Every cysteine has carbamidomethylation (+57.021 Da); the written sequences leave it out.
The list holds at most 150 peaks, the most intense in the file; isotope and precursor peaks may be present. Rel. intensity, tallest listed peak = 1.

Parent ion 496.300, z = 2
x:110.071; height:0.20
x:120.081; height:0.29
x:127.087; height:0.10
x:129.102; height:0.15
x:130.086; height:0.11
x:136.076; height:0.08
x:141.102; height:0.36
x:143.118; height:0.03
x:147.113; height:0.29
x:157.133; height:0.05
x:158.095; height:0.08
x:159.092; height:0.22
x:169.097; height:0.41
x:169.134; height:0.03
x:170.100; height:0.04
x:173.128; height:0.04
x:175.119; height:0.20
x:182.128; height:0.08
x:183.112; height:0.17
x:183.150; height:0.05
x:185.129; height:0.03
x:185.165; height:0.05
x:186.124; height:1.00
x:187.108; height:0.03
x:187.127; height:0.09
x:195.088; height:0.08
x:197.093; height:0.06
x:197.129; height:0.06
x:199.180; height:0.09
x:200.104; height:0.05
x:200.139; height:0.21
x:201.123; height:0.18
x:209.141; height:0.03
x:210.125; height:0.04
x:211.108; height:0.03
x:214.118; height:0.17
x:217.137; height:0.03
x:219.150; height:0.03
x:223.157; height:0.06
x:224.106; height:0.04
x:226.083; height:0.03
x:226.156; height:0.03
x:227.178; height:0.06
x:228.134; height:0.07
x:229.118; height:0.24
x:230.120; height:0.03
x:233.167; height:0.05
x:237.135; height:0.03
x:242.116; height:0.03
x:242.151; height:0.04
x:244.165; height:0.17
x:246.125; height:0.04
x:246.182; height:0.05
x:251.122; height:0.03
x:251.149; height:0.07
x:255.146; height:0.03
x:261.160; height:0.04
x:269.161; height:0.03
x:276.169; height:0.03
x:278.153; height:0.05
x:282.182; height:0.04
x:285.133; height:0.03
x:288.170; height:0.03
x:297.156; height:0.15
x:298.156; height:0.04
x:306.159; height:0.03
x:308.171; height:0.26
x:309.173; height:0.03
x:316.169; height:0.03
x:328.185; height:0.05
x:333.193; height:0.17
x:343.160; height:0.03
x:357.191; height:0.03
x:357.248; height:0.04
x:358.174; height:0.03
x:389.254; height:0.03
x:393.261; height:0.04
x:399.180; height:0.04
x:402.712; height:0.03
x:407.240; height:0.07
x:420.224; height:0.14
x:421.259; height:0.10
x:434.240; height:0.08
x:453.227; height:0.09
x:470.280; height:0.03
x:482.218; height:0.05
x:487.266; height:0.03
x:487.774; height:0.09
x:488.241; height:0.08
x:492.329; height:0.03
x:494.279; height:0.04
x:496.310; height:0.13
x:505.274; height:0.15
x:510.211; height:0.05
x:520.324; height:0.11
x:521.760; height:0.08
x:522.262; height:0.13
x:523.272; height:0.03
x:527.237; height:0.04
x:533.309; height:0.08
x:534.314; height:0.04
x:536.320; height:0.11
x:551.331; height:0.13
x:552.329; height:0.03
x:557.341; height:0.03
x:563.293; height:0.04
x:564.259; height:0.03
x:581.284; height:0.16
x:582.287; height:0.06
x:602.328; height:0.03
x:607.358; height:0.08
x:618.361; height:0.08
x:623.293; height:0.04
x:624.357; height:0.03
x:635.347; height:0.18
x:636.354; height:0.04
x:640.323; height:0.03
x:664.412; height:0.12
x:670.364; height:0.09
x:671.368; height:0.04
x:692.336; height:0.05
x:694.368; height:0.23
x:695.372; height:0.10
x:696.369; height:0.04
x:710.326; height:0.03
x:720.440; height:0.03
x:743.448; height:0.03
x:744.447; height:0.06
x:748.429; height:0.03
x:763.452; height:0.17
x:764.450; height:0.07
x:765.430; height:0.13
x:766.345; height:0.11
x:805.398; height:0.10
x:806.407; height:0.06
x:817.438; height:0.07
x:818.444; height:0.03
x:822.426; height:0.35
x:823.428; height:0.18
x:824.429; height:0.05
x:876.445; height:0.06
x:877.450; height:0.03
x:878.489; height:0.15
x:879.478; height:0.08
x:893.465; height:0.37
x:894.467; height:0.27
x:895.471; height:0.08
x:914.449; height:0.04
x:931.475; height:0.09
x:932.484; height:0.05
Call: LDVLGHIPK
ID confidence: favoured
Neutral mass: 990.585 Da
Explained peaks:
imm H 110.071
y1-H2O 129.102
y1-NH3 130.086
y1 147.113
a2 201.123
b2-H2O 211.108
y2-H2O 226.156
b2 229.118
b2 isotope 230.120
y2 244.165
y5++ 276.169
b3 328.185
y3 357.248
y5 551.331
y5 isotope 552.329
a6 607.358
b6 635.347
b6 isotope 636.354
y6 664.412
a7 720.440
b7 748.429

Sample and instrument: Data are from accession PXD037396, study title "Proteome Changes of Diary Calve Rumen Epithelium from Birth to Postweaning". Taxonomy: Bos taurus. Experimental condition: strain: Holstein; material: rumen epithelium. Enzyme: trypsin. These are HCD spectra acquired on Q Exactive HF.